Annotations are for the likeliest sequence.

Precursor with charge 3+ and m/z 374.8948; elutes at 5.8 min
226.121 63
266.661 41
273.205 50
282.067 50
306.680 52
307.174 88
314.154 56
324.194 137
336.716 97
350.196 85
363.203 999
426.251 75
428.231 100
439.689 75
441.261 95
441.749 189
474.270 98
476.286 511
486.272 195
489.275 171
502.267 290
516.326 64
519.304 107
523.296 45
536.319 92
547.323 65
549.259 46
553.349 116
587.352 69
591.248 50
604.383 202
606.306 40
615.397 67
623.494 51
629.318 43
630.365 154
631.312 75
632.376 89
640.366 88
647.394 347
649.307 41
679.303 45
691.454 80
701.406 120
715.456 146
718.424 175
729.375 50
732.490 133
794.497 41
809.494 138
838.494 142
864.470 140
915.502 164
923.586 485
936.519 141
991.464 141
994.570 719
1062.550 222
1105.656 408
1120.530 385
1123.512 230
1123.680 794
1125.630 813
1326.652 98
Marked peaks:
mz,ion
363.203,y3+ +TSR
476.286,y4+ +I
604.383,y5+ +K
718.424,y6+ +N
441.261,y7++ +Y
994.570,y8+ +L
519.304,b4+
647.394,b5+ +K
324.194,b5++
587.352,y5-NH3+
701.406,y6-NH3+
864.470,y7-NH3+
489.275,y8-NH3++
502.267,b4-NH3+
630.365,b5-NH3+
Best match: KLYNKITSR [99%]
PTMs: none; Intensity explained: 38%; Cleavages seen: 6 of 8; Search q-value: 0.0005; Protein: Polyribonucleotide 5'-hydroxyl-kinase Clp1 (CLP1, Q92989); Residues: 198-206

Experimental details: The sample under study is from Homo sapiens. Protease digestion: not performed. Source instrument: timsTOF SCP.